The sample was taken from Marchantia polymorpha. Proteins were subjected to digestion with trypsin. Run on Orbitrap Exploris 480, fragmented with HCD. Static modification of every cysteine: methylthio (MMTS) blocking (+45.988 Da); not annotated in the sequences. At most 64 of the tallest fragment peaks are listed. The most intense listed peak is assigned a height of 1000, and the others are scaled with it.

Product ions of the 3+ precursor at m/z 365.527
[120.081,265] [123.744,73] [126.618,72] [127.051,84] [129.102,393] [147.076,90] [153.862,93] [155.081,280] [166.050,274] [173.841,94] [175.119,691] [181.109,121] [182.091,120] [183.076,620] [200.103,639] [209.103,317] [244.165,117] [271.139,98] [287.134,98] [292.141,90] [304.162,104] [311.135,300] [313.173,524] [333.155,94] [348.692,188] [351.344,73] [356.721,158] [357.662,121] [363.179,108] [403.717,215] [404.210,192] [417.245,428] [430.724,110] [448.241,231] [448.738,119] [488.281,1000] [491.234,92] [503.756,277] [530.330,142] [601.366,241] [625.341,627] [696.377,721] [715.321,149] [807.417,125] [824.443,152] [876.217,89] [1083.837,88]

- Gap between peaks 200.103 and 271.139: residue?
  Peak-to-peak difference 71.036; matches alanine (A), residue mass 71.037.

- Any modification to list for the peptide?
  No, there is none to report.

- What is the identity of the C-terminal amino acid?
  It is arginine (R).

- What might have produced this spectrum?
  AQAQAHALER
Reliability: very strong, 99%

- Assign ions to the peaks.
  y1	175.119
y2	304.162
y3	417.245
y4	488.281
y5	625.341
y5²⁺	313.173
y6	696.377
y6²⁺	348.692
y7	824.443
y8²⁺	448.241
b2	200.103
b3	271.139
y2-NH3	287.134
y7-NH3	807.417
y7-H2O²⁺	403.717
y7-NH3²⁺	404.210
y9-NH3²⁺	503.756
b2-H2O	182.091
b2-NH3	183.076
internal AH-CO	181.109
internal AH	209.103

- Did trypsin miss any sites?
  The peptide contains none.

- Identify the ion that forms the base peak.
  m/z 488.281 is due to y4, that is, the last 4 residues (ALER), charge 1+.

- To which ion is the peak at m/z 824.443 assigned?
  m/z 824.443 is y7: the last 7 residues (QAHALER), charge 1+.